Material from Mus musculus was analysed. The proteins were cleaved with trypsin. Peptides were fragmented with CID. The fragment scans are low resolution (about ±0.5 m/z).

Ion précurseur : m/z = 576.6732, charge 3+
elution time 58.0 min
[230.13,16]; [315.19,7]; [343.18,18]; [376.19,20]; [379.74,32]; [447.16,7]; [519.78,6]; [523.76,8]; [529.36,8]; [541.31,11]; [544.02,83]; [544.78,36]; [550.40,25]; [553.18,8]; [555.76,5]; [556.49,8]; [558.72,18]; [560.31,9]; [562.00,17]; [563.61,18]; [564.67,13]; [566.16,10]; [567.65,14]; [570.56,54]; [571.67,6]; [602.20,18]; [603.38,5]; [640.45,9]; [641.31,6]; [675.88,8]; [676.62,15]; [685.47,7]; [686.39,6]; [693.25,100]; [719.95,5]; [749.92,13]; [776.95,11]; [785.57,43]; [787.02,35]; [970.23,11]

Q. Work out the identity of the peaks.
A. [(376.19, "y(1) +K[+229.1629]"), (602.20, "y(3) +PE"), (379.74, "y(4)²⁺ +R"), (693.25, "y(10)²⁺"), (343.18, "b(1) +[+229.1629]-L"), (553.18, "b(3) +PL"), (970.23, "b(7)"), (563.61, "b(8)²⁺ +R"), (676.62, "b(10)²⁺ +PE"), (315.19, "a(1)"), (570.56, "prec-H2O³⁺"), (603.38, "y(3) M+1")]

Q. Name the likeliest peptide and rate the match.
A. [+229.1629]-LPLTNSDRPEK[+229.1629] (highly likely)

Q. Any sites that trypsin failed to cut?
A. None.

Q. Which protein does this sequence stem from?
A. Cyclin-T2 (Ccnt2, Q7TQK0), residues 483 to 493.

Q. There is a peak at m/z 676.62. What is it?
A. m/z 676.62 = b(10)²⁺; the first 10 residues (LPLTNSDRPE), charge 2+.

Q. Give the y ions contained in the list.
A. y1, y3, y4 and y10.